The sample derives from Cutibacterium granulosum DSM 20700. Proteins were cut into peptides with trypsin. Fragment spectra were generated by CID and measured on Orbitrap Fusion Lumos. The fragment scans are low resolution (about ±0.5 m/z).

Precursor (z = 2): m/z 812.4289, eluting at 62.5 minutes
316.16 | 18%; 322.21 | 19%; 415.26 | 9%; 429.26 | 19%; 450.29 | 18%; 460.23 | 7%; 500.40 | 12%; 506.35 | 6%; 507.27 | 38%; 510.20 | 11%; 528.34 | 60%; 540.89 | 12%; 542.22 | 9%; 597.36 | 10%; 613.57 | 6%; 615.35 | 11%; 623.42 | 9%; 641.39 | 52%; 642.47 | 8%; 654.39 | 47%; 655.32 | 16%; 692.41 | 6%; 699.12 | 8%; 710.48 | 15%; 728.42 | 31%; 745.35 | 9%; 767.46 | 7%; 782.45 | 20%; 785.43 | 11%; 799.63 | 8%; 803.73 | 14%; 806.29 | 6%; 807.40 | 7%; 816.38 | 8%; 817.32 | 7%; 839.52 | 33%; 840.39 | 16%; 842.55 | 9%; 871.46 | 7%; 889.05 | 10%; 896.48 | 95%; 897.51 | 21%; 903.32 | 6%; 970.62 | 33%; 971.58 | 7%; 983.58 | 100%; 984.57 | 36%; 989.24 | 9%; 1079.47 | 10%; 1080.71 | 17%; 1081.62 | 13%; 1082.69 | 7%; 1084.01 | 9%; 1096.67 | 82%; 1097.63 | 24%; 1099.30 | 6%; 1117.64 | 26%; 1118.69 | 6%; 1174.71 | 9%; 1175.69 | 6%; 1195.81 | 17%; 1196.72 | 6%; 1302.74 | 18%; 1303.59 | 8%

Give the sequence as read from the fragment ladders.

The 2+ precursor ion, m/z 812.4289, has neutral mass 1622.843 Da.

y ladder, starting at 19.018 for water plus a proton, read from the C-terminus:
y2 322.21: +303.19 = perhaps F + R, or M(+15.99) + R (order unknown)
y3 450.29: +128.08 = K/Q
y4 507.27: +56.98 = G
y5 654.39: +147.12 = F
y6 782.45: +128.06 = K/Q
y7 839.52: +57.07 = G
y8 896.48: +56.96 = G
y9 983.58: +87.10 = S
y10 1096.67: +113.09 = L/I
y11 1195.81: +99.14 = V
Subtract the last y ion from the whole peptide (MH+): 428.04 = residues not identified by this step

b ladder, read from the N-terminal end, beginning with a proton (1.007):
b? 316.16: +315.15 = perhaps E + W (order unknown)
b? 429.26: +113.10 = L/I
b? 528.34: +99.08 = V
b? 641.39: +113.05 = L/I
b? 728.42: +87.03 = S
b? 785.43: +57.01 = G
b? 842.55: +57.12 = G
b? 970.62: +128.07 = K/Q
b? 1117.64: +147.02 = F
b? 1174.71: +57.07 = G
b? 1302.74: +128.03 = K/Q
Remaining mass between the last b ion and MH+ - H2O: 303.10 = perhaps F + R, or M(+15.99) + R (order unknown)

What the steps support is (315.15 Da)LVLSGG(K/Q)FG(K/Q)(303.19 Da); they leave the rest open. L = Leu or Ile.

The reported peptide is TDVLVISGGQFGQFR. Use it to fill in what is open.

315.15 Da is TDV, whose residues add up to 315.143.
303.19 Da is FR, whose residues add up to 303.170.
Calculated mass 1622.842 Da; observed 1622.843 Da.

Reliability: 99%
Fragment ions: y(9) 983.58, y(8) 896.48, y(10) 1096.67, b(5) 528.34, b(6) 641.39, y(5) 654.39, y(4) 507.27, y(9) 13C 984.57, y(7) 839.52, b(10) 970.62, b(7) 728.42, b(11) 1117.64, y(10) 13C 1097.63, y(8) 13C 897.51, y(6) 782.45, b(4) 429.26, y(2) 322.21, b(13) 1302.74, b(3) 316.16, y(3) 450.29, y(11) 1195.81, y(7) 13C 840.39, y(5) 13C 655.32, b(7)-18 710.48, prec-18^2+ 803.73, a(5) 500.40, b(8) 785.43, b(6)-18 623.42, b(12) 1174.71, b(9) 842.55, b(6) 13C 642.47, b(13) 13C 1303.59, b(8)-18 767.46, b(10) 13C 971.58, y(11) 13C 1196.72, b(12) 13C 1175.69, b(11) 13C 1118.69, a(6) 613.57